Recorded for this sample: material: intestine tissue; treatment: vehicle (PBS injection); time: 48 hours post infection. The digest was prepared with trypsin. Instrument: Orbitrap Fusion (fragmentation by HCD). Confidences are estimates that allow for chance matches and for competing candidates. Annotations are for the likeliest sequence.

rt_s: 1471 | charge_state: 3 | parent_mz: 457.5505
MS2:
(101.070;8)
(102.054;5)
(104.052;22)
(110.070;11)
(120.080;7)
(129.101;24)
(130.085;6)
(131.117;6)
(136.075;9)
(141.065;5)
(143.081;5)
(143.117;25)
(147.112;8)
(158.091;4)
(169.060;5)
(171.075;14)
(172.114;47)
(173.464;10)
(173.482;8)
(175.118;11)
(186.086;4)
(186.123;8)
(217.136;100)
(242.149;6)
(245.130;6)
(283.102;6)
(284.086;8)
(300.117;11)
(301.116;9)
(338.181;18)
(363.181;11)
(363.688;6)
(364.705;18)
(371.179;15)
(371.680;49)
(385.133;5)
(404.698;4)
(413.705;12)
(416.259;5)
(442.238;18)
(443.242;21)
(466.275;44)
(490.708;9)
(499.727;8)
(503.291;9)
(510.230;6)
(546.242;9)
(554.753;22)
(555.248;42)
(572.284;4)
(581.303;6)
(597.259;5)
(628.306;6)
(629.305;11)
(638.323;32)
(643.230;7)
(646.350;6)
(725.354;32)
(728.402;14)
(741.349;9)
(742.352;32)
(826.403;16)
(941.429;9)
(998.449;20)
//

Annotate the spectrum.
y(1) = 147.112, y(3) = 466.275, y(4) = 581.303, y(5) = 638.323, y(6) = 725.354, y(6)++ = 363.181, y(7) = 826.403, y(7)++ = 413.705, y(8) = 941.429, y(9) = 998.449, y(9)++ = 499.727, b(2) = 245.130, y(1)-H2O = 129.101, y(1)-NH3 = 130.085, y(7)-H2O++ = 404.698, y(10)-H2O++ = 554.753, y(10)-NH3++ = 555.248, a(2) = 217.136, int(QG-CO) = 158.091, int(QG) = 186.086, int(IQ) = 242.149, Q immonium = 101.070, M immonium = 104.052, Y immonium = 136.075

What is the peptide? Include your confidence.
MIQGDTSGDYRK
Reliability: 99%

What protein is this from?
Annexin (H4Q32_005336, A0ABQ8N0F3), residues 311 to 322.

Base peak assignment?
Assignment for m/z 217.136: a(2), i.e. the first 2 residues (MI), charge 1+, minus CO.